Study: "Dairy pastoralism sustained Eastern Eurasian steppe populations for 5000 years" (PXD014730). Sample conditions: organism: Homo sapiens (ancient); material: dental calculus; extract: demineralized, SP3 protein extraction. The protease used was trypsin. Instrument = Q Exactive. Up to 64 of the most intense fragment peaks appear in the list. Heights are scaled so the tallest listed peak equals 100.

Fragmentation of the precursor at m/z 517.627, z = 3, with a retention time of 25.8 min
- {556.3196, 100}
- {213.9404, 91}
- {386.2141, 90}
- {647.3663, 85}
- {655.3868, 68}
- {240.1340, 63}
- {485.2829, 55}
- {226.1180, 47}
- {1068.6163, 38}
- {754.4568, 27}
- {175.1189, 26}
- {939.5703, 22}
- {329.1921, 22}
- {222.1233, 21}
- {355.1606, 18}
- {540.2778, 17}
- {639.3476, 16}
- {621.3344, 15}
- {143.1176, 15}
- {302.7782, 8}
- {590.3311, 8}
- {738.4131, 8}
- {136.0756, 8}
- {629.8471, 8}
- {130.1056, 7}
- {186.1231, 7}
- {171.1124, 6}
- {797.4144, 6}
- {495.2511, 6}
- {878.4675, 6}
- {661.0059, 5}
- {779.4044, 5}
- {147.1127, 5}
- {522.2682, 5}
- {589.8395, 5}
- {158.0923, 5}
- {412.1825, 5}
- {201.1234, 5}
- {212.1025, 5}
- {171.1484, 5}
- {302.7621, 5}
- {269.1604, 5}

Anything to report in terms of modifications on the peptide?
No, none.

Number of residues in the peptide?
Its length is 15 residues.

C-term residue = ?
R, that is, arginine.

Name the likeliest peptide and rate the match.
EKPQEGKVVAVGPGR
Probability: 0.99
Other possibilities: nothing close

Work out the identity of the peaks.
175.1189 (y1), 329.1921 (y3), 386.2141 (y4), 485.2829 (y5), 556.3196 (y6), 655.3868 (y7), 754.4568 (y8), 939.5703 (y10), 1068.6163 (y11), 647.3663 (y13^2+), 797.4144 (b7), 158.0923 (y1-NH3), 589.8395 (y12-H2O^2+), 590.3311 (y12-NH3^2+), 240.1340 (b2-H2O), 779.4044 (b7-H2O), 878.4675 (b8-H2O), 143.1176 (internal VA-CO), 171.1124 (internal VA), 186.1231 (internal GK), 212.1025 (internal GPG), 226.1180 (internal PQ), 355.1606 (internal PQE), 412.1825 (internal PQEG), 540.2778 (internal PQEGK), 639.3476 (internal PQEGKV)

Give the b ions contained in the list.
b7.

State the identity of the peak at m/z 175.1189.
m/z 175.1189 is assigned as y1, that is, the last residue (R), charge 1+.

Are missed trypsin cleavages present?
1 found, after K7.

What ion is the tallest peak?
Ion: y6. m/z: 556.3196. Corresponds to the last 6 residues (AVGPGR), charge 1+.